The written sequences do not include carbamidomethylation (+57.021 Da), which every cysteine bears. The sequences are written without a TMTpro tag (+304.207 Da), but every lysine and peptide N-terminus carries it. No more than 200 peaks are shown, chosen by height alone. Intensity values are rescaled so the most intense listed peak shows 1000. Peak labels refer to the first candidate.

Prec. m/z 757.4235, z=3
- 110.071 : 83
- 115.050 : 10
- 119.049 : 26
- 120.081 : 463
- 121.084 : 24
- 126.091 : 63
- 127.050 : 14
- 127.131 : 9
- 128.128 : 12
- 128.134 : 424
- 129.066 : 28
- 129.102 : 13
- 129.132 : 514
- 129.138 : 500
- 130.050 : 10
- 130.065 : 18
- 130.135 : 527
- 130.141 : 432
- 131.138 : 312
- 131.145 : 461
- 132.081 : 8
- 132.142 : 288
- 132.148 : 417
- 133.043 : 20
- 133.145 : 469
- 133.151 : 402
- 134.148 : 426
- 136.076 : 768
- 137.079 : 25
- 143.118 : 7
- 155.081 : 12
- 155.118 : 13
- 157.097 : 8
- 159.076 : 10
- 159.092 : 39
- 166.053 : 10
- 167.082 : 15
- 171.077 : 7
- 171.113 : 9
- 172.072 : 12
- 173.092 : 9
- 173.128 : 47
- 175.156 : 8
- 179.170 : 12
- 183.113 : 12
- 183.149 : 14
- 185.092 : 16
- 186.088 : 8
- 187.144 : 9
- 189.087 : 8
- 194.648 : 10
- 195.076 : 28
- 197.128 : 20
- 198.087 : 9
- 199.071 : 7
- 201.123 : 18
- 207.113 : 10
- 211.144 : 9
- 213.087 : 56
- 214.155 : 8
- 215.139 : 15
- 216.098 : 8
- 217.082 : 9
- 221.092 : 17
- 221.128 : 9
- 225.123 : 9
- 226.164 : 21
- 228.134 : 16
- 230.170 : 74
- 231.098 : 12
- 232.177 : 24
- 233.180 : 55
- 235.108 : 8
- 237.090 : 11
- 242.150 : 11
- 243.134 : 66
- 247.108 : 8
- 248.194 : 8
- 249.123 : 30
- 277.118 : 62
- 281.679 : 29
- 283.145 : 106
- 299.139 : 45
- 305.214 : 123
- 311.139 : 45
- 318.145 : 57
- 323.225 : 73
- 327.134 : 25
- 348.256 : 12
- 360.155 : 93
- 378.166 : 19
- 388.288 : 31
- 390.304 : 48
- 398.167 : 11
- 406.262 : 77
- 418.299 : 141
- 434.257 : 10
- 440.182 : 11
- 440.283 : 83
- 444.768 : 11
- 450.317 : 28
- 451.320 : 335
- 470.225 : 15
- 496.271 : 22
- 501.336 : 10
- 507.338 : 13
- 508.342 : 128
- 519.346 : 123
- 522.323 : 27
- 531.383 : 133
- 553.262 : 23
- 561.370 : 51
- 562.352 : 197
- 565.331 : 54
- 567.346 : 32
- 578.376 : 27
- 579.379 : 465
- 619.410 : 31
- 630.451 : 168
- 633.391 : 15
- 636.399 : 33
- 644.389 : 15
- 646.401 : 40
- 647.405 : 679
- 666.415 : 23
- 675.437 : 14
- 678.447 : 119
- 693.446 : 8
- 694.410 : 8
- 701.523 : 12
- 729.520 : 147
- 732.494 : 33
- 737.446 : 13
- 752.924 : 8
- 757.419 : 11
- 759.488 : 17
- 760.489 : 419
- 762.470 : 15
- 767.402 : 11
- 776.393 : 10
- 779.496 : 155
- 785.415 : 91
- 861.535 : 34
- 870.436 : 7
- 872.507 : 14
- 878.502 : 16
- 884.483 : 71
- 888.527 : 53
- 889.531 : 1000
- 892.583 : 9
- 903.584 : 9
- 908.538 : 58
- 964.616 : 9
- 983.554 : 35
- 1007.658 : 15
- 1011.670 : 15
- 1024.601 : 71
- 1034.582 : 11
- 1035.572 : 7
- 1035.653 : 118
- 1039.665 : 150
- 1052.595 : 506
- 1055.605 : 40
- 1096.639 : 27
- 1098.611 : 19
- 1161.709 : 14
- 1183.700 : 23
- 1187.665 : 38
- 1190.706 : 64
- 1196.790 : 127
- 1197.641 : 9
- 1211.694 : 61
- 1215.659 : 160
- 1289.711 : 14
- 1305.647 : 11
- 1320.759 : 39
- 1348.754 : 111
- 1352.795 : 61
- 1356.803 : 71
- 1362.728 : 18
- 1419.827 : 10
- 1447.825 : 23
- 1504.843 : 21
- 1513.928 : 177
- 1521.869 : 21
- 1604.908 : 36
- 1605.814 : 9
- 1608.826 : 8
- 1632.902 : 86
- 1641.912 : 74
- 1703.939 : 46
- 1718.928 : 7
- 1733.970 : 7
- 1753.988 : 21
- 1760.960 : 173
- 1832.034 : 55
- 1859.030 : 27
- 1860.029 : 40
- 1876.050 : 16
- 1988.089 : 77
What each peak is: 451.32 -> y1 +K, 226.16 -> y1^2, 579.38 -> y2 +Q, 678.45 -> y3 +V, 779.50 -> y4 +T, 908.54 -> y5 +E, 1055.61 -> y6 +F, 406.26 -> b1 +T, 519.35 -> b2 +L, 647.41 -> b3 +Q, 760.49 -> b4 +I, 889.53 -> b5 +E, 1052.60 -> b6 +Y, 1215.66 -> b7 +Y, 1362.73 -> b8 +F, 561.37 -> y2-18, 562.35 -> y2-17, 281.68 -> y2-17^2, 762.47 -> y4-17, 501.34 -> b2-18, 872.51 -> b5-17, 1034.58 -> b6-18, 1035.57 -> b6-17, 1197.64 -> b7-18, 619.41 -> a3, 732.49 -> a4, 861.54 -> a5, 1024.60 -> a6, 1187.67 -> a7, 757.42 -> precursor^3, 173.13 -> TV-28 internal, 183.11 -> TV-18 internal, 201.12 -> TV internal, 213.09 -> ET-18 internal, 214.16 -> LQ-28 internal, 215.14 -> IE-28 internal, 225.12 -> IE-18 internal, 228.13 -> VQ internal, 231.10 -> ET internal, 242.15 -> LQ internal, 243.13 -> IE internal, 249.12 -> FE-28 internal, 277.12 -> FE internal, 283.15 -> YF-28 internal, 299.14 -> YY-28 internal, 311.14 -> YF internal, 327.13 -> YY internal, 360.16 -> FET-18 internal, 378.17 -> FET internal, 440.18 -> YFE internal, 120.08 -> immonium F, 136.08 -> immonium Y, 305.21 -> cleaved tag, 127.13 -> tag reporter, 128.13 -> tag reporter, 128.13 -> tag reporter, 129.13 -> tag reporter, 129.14 -> tag reporter, 130.14 -> tag reporter, 130.14 -> tag reporter, 131.14 -> tag reporter, 131.15 -> tag reporter, 132.14 -> tag reporter, 132.15 -> tag reporter, 133.15 -> tag reporter, 133.15 -> tag reporter, 134.15 -> tag reporter, 121.08 -> immonium F isotope, 137.08 -> immonium Y isotope
Assignment: TLQIEYYFETVQK
How sure: 0.99
Mods: only the fixed ones; Molecular formula: C94[13C]14H166N18[15N]4O30; Monoisotopic mass: 2269.2491 Da; Mass error: -0.2 ppm; Cleavages seen: 12 of 12; Taxon: Rattus norvegicus

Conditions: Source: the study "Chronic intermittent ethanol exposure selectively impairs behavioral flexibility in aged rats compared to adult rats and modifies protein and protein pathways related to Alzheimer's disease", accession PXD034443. The sample material stems from Rattus norvegicus. Experimental condition: material: hippocampus; time: aged (70 weeks old at start); tmt mix: ethanol gavage and water gavage rats; fraction: 8. Protease: trypsin. Tandem mass spectra were obtained on Q Exactive HF.